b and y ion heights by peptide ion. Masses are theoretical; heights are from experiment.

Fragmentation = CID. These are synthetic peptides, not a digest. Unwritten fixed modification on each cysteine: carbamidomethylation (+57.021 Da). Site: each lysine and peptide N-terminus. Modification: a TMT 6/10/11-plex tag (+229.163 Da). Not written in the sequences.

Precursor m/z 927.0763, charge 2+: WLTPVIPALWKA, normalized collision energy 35
1437.903, 18 (y11); 1406.840, 4 (b10); 1324.819, 36 (y10); 1223.771, 100 (y9);
1220.760, 4 (b9); 1126.719, 2 (y8); 1107.676, 3 (b8); 1036.639, 2 (b7);
1027.650, 12 (y7); 939.586, 25 (b6); 914.566, 43 (y6); 882.552, 26 (b11(2+));
826.502, 27 (b5); 817.513, 7 (y5); 746.476, 4 (y4); 727.434, 4 (b4);
719.455, 2 (y11(2+)); 662.913, 3 (y10(2+)); 633.392, 13 (y3); 630.381, 78 (b3);
612.389, 8 (y9(2+)); 529.334, 37 (b2); 457.787, 3 (y6(2+)); 447.313, 7 (y2);
416.250, 28 (b1)

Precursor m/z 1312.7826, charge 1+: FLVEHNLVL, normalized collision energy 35
1181.688, 100 (b8); 1082.620, 61 (b7); 969.536, 35 (b6); 936.551, 2 (y8);
855.493, 18 (b5); 718.434, 25 (b4); 595.356, 1 (y5); 589.391, 12 (b3);
490.323, 7 (b2); 377.239, 1 (b1)

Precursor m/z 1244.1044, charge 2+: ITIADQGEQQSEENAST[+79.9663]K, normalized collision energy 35
1930.823, 2 (y15); 1843.887, 6 (b15); 1772.850, 2 (b14); 1744.759, 1 (y13);
1658.807, 4 (b13); 1616.700, 2 (y12); 1529.765, 3 (b12); 1400.722, 2 (b11);
1313.690, 5 (b10); 1185.631, 100 (b9); 1174.519, 3 (y8); 1057.573, 6 (b8);
928.530, 2 (b7); 872.883, 1 (y13(2+)); 871.509, 5 (b6); 829.402, 2 (y5);
743.450, 25 (b5); 715.359, 1 (y4); 628.423, 4 (b4); 557.386, 4 (b3);
444.302, 2 (b2); 376.276, 3 (y1)

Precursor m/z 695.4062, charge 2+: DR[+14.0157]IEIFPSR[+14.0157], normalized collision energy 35
1201.678, 14 (b8); 1045.615, 3 (y8); 1017.593, 19 (b6); 875.499, 15 (y7);
870.525, 7 (b5); 762.414, 7 (y6); 757.441, 22 (b4); 633.372, 24 (y5);
628.398, 3 (b3); 601.343, 10 (b8(2+)); 557.827, 7 (b7(2+)); 523.311, 100 (y8(2+));
520.288, 5 (y4); 515.314, 8 (b2); 509.300, 9 (b6(2+)); 435.766, 2 (b5(2+));
379.224, 3 (b4(2+)); 373.219, 3 (y3); 345.197, 8 (b1)

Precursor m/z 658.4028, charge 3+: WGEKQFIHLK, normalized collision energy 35
1347.782, 7 (b7); 1087.630, 4 (b5); 1014.630, 4 (y6); 959.571, 2 (b4);
886.571, 11 (y5); 799.466, 15 (b9(2+)); 779.479, 46 (y9(2+)); 750.969, 7 (y8(2+));
742.924, 67 (b8(2+)); 739.503, 20 (y4); 686.447, 28 (y7(2+)); 674.395, 61 (b7(2+));
626.419, 100 (y3); 617.853, 83 (b6(2+)); 602.314, 22 (b3); 544.319, 35 (b5(2+));
507.819, 4 (y6(2+)); 489.360, 43 (y2); 480.289, 7 (b4(2+)); 473.271, 4 (b2);
443.789, 2 (y5(2+)); 416.250, 9 (b1); 376.276, 46 (y1); 313.713, 9 (y3(2+))

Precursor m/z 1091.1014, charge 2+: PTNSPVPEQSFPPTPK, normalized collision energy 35
1805.927, 2 (b15); 1753.932, 1 (y14); 1708.874, 17 (b14); 1639.889, 5 (y13);
1552.857, 13 (y12); 1510.774, 3 (b12); 1413.721, 77 (b11); 1356.736, 34 (y10);
1266.653, 15 (b10); 1259.683, 2 (y9); 1179.621, 13 (b9); 1130.641, 4 (y8);
1051.562, 15 (b8); 1002.582, 11 (y7); 915.550, 16 (y6); 877.470, 8 (y14(2+));
825.467, 53 (b6); 768.482, 100 (y5); 726.398, 2 (b5); 671.429, 9 (y4);
630.345, 8 (y9(2+)); 629.346, 14 (b4); 574.376, 6 (y3); 542.314, 9 (b3);
473.328, 42 (y2); 376.276, 14 (y1)

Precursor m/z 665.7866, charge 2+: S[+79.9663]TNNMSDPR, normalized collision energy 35
1156.454, 2 (b8); 1059.402, 100 (b7); 944.375, 4 (b6); 934.405, 3 (y8);
857.343, 2 (b5); 833.357, 2 (y7); 726.302, 1 (b4); 719.314, 2 (y6);
612.259, 11 (b3); 605.271, 8 (y5); 498.216, 3 (b2); 474.231, 3 (y4);
467.706, 2 (y8(2+)); 417.182, 2 (y7(2+)); 397.169, 4 (b1); 387.199, 4 (y3);
360.161, 2 (y6(2+)); 272.172, 90 (y2); 237.619, 1 (y4(2+))

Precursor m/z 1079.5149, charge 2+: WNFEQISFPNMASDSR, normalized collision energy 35
1983.911, 2 (b15); 1896.879, 20 (b14); 1781.852, 4 (b13); 1742.780, 14 (y15);
1694.820, 3 (b12); 1628.737, 6 (y14); 1623.783, 2 (b11); 1492.742, 4 (b10);
1481.669, 12 (y13); 1378.699, 1 (b9); 1352.626, 17 (y12); 1281.646, 19 (b8);
1224.568, 20 (y11); 1134.578, 23 (b7); 1111.484, 43 (y10); 1047.546, 100 (b6);
1024.452, 17 (y9); 934.462, 46 (b5); 877.383, 55 (y8); 814.872, 3 (y14(2+));
806.403, 27 (b4); 780.331, 3 (y7); 677.361, 13 (b3); 666.288, 4 (y6);
535.247, 2 (y5); 530.292, 10 (b2); 464.210, 2 (y4); 416.250, 7 (b1);
377.178, 2 (y3)

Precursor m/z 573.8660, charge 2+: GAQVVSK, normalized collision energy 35
860.540, 24 (y6); 789.503, 59 (y5); 771.456, 33 (b6); 684.424, 71 (b5);
661.445, 53 (y4); 585.356, 64 (b4); 562.376, 94 (y3); 486.287, 100 (b3);
463.308, 95 (y2); 376.276, 47 (y1); 358.229, 35 (b2); 331.226, 5 (y4(2+));
287.192, 24 (b1)

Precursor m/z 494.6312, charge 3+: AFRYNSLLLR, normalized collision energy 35
1194.683, 3 (b8); 1081.599, 2 (b7); 878.509, 5 (y7); 715.446, 6 (y6);
654.387, 35 (b9(2+)); 601.403, 13 (y5); 597.845, 100 (b8(2+)); 591.343, 3 (y9(2+));
541.303, 35 (b7(2+)); 517.809, 1 (y8(2+)); 514.371, 11 (y4); 484.761, 6 (b6(2+));
448.276, 8 (b2); 441.245, 2 (b5(2+)); 384.224, 2 (b4(2+)); 301.207, 4 (b1);
288.203, 6 (y2); 175.119, 9 (y1)

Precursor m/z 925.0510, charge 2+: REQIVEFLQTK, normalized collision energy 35
1473.826, 23 (b10); 1463.831, 38 (y10); 1372.779, 41 (b9); 1334.788, 31 (y9);
1244.720, 49 (b8); 1206.729, 20 (y8); 1131.636, 27 (b7); 1093.646, 40 (y7);
994.577, 39 (y6); 984.568, 98 (b6); 865.534, 100 (y5); 855.525, 30 (b5);
756.457, 15 (b4); 737.417, 7 (b10(2+)); 718.466, 33 (y4); 686.893, 9 (b9(2+));
643.372, 13 (b3); 622.864, 6 (b8(2+)); 605.382, 42 (y3); 566.322, 5 (b7(2+));
515.314, 14 (b2); 492.787, 5 (b6(2+)); 477.323, 50 (y2); 433.271, 2 (y5(2+));
386.271, 25 (b1); 376.276, 33 (y1)